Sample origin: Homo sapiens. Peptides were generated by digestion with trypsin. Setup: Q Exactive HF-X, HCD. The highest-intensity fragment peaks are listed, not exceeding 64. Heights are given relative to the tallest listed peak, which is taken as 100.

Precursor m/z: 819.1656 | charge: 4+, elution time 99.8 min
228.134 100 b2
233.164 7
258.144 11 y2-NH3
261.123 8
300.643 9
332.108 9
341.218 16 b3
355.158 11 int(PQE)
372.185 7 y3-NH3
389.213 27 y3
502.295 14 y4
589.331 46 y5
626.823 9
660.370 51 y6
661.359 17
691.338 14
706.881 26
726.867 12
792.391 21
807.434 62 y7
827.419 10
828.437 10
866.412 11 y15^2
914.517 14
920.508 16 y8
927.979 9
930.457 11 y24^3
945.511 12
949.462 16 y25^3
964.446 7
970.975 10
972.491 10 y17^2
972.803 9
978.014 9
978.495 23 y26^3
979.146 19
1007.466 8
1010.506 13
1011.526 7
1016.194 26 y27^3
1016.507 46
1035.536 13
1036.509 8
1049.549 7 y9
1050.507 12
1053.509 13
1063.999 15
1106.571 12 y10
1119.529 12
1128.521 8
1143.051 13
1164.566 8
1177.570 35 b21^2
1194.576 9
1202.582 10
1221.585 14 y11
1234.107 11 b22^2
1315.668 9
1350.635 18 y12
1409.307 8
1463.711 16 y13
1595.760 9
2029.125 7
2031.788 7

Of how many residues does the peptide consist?
Number of residues: 29.

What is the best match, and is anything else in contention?
VQLSGPQEAEKYVLHMIEDGEIFASINQK, probability 0.99

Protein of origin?
COP9 signalosome complex subunit 3 (COPS3, Q9UNS2), residues 326 to 354.

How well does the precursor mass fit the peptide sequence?
Calculation gives m/z 819.1670, hence an error of -1.7 ppm.

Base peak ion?
m/z 228.134 is labelled b2, which refers to the first 2 residues (VQ), charge 1+.

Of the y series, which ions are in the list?
y3, y4, y5, y6, y7, y8, y9, y10, y11, y12, y13, y15, y17, y24, y25, y26 and y27.